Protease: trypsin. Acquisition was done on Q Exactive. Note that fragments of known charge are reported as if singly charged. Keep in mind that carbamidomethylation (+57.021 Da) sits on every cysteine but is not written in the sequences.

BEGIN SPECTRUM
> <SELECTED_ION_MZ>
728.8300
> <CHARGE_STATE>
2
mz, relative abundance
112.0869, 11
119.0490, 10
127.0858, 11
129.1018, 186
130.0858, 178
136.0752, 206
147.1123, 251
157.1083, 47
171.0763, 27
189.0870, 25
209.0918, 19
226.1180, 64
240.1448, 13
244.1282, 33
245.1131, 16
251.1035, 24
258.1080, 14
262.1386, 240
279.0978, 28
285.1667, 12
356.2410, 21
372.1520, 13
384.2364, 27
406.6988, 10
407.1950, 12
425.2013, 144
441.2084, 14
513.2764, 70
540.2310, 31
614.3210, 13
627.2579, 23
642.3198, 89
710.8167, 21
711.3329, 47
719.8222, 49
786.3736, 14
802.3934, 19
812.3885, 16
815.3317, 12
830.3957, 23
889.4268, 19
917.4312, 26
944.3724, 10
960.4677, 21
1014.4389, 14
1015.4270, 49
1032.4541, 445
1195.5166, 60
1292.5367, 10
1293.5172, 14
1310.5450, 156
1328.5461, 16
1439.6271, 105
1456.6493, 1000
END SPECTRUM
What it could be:
1) RQVEESTSDYDK (99%)
Formula: C59H93N17O26 | Mass error: -1.6 ppm | Matched intensity: 90% | Bonds covered: 9 of 11 | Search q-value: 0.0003 | Precursor neutral mass: 1455.645 Da | Stretches of unproven order: R1-Q2, S6-T7
Fragment assignments:
112.0869: immonium R-NH3
129.1018: y1-H2O
130.0858: y1-NH3
136.0752: immonium Y
147.1123: y1
171.0763: int ST-H2O
189.0870: int ST
244.1282: y2-H2O
245.1131: y2-NH3
251.1035: int DY-CO
262.1386: y2
279.0978: int DY
285.1667: b2
356.2410: a3
384.2364: b3
406.6988: b7-H2O++
407.1950: y3-H2O
425.2013: y3
513.2764: b4
540.2310: y4
614.3210: a5
627.2579: y5
642.3198: b5
711.3329: b6-H2O
719.8222: p-H2O++
812.3885: b7-H2O
815.3317: y7
830.3957: b7
917.4312: b8
944.3724: y8
1014.4389: b9-H2O
1015.4270: b9-NH3
1032.4541: b9
1195.5166: b10
1292.5367: b11-H2O
1293.5172: b11-NH3
1310.5450: b11
1456.6493: p